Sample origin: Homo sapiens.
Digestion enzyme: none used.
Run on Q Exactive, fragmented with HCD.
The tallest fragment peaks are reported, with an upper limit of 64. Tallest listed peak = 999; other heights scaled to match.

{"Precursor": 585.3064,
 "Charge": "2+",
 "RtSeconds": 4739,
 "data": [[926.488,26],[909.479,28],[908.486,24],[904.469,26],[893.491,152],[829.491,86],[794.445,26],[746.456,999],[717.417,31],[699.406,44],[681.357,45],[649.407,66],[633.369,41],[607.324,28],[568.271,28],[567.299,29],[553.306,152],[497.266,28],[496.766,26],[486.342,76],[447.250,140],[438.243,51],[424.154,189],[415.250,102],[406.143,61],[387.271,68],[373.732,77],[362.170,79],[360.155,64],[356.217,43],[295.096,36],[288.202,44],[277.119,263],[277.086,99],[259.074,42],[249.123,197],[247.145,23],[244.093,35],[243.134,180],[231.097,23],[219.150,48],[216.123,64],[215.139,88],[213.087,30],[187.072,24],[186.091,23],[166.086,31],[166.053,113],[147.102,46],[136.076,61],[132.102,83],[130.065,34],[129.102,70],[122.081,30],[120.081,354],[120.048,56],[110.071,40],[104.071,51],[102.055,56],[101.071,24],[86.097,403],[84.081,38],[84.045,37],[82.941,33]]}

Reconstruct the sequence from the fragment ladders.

Precursor (2+) at m/z 585.3064: neutral mass 1168.598 Da.

Series: y; read from: C-terminus; start: water plus a proton (19.018):
y1 132.102: +113.084 = L/I
y2 288.202: +156.100 = R
y3 387.271: +99.069 = V
y4 486.342: +99.071 = V
y5 649.407: +163.065 = Y
y6 746.456: +97.049 = P
y7 893.491: +147.035 = M(+15.99)
From the final y ion to the whole peptide (MH+): 276.11 = possibly E + F

The b ladder begins at 1.007 (a proton) and is read from the N-terminus:
b2 277.119: +276.112 = possibly E + F
b3 424.154: +147.035 = M(+15.99)

Together the steps give [276.112]M[Oxidation]PYVVRL, with each open stretch written as its mass. Any L could be I.

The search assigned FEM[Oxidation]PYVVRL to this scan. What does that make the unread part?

276.112 = FE (calculated 276.111)
The peptide's calculated mass is 1168.595 Da.

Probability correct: 99%
Labelled peaks: y6 (746.456); immonium L/I (86.097); immonium F (120.081); b2 (277.119); a2 (249.123); b3 (424.154); prec-CH4SO++ (553.306); y7 (893.491); y7++ (447.250); y7-CH4SO++ (415.250); internal-EM[Oxidation] (277.086); y7-CH4SO (829.491); y1 (132.102); y6++ (373.732); y4 (486.342); y3 (387.271); y5 (649.407); b3-CH4SO (360.155); b3-H2O (406.143); immonium Y (136.076); immonium E (102.055); y2 (288.202); internal-EM[Oxidation]-H2O (259.074); immonium E-H2O (84.045)